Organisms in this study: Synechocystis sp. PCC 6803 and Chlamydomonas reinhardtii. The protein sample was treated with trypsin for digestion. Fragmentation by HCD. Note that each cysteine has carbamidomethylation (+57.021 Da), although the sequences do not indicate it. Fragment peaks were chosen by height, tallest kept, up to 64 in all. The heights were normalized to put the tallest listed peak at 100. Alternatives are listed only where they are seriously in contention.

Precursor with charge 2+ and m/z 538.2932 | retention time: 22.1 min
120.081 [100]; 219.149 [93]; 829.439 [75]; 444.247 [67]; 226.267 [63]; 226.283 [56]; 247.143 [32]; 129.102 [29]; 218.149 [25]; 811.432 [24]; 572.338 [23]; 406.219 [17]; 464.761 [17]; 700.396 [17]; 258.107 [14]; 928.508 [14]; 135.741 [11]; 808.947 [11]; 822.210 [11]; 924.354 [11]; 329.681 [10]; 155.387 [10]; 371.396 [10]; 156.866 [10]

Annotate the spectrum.
218.149 (y2) | 444.247 (y4) | 572.338 (y5) | 700.396 (y6) | 829.439 (y7) | 928.508 (y8) | 464.761 (y8++) | 247.143 (b2) | 129.102 (y1-H2O) | 811.432 (y7-H2O) | 406.219 (y7-H2O++) | 219.149 (a2) | 258.107 (internal-EQ) | 120.081 (immonium F)

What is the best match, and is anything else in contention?
FVEQKPEAK
How sure: 99%

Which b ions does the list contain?
b2.

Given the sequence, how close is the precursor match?
A theoretical m/z of 538.2928 puts the error at +0.8 ppm.

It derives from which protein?
Elongation factor 3 (CHLRE_04g222700v5, A8ISZ1, Chlamydomonas reinhardtii), residues 649 to 657.